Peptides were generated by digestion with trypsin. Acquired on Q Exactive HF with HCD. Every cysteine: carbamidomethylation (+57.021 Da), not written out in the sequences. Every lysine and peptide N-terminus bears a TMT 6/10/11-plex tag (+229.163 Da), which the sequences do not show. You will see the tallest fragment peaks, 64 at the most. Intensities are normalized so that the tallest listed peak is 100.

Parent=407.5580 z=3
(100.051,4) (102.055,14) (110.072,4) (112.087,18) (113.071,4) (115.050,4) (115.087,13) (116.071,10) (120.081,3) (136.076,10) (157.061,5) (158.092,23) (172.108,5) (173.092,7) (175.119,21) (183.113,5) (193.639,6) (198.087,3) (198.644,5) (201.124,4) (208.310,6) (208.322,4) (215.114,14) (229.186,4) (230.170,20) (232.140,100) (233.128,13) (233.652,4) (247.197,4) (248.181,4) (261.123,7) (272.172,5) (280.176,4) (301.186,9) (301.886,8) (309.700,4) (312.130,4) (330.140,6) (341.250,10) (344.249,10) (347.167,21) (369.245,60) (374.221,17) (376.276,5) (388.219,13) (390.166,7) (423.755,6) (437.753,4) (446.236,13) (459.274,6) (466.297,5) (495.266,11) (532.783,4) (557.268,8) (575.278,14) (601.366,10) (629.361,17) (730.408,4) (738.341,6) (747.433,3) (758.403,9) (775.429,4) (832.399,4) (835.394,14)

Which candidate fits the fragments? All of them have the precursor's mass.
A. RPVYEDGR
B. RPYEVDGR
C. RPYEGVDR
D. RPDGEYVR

B fits best. b and y ions matched to peaks: 8 for A, 12 for B, 8 for C and 4 for D.

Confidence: 0.99
Annotation: E immonium = 102.055, R-17 immonium = 112.087, Y immonium = 136.076, y1-17 = 158.092, y1 = 175.119, b1^2 = 193.639, y2-17 = 215.114, tag ion = 230.170, y2 = 232.140, internal-PY-28 = 233.128, b2-17^2 = 233.652, internal-PY = 261.123, y3-17 = 330.140, y3 = 347.167, b4^2 = 388.219, internal-PYE = 390.166, b5^2 = 437.753, y4 = 446.236, b2-17 = 466.297, b6^2 = 495.266, y5-18 = 557.268, y5 = 575.278, b3-17 = 629.361, y6 = 738.341, a4 = 747.433, b4-17 = 758.403, b4 = 775.429, y7 = 835.394